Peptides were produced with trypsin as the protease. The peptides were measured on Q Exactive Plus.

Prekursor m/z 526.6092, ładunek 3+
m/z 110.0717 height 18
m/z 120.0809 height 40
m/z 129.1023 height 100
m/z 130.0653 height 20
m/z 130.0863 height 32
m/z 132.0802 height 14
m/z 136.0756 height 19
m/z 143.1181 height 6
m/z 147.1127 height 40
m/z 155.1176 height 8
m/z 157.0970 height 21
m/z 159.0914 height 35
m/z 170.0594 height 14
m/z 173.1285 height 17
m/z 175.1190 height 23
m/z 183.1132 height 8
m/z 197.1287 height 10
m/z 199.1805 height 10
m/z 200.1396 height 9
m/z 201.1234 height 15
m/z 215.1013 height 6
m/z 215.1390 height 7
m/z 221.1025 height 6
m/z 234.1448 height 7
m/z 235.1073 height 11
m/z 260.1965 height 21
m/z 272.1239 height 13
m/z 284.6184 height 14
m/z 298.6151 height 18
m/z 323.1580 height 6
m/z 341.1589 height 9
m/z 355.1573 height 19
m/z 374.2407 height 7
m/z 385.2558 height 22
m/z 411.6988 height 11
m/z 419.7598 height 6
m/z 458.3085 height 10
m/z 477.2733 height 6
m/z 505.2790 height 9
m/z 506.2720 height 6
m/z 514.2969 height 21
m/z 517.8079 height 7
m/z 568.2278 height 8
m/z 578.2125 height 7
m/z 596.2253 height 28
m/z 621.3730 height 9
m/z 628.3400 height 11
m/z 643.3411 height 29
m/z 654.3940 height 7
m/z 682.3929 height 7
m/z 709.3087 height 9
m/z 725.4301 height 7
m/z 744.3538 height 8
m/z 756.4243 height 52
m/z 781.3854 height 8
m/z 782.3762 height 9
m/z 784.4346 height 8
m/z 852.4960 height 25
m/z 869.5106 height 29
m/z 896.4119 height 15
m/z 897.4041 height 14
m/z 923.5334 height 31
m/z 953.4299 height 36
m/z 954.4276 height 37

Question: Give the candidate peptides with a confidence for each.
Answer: M(+15.99)HSSHLLLEEPIR
Match probability: 99%
Alternative assignments: n/a

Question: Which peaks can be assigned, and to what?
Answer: 110.0717 is imm H, 175.1190 is y1, 221.1025 is b2-CH4SO, 298.6151 is b5++, 355.1573 is b6++, 385.2558 is y3, 411.6988 is b7++, 505.2790 is prec-CH4SO+++, 514.2969 is y4, 568.2278 is a5, 578.2125 is b5-H2O, 596.2253 is b5, 643.3411 is y5, 709.3087 is b6, 756.4243 is y6, 869.5106 is y7

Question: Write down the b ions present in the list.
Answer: b5, b6 and b7.

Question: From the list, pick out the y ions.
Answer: y1, y3, y4, y5, y6 and y7.

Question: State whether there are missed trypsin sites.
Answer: No, none.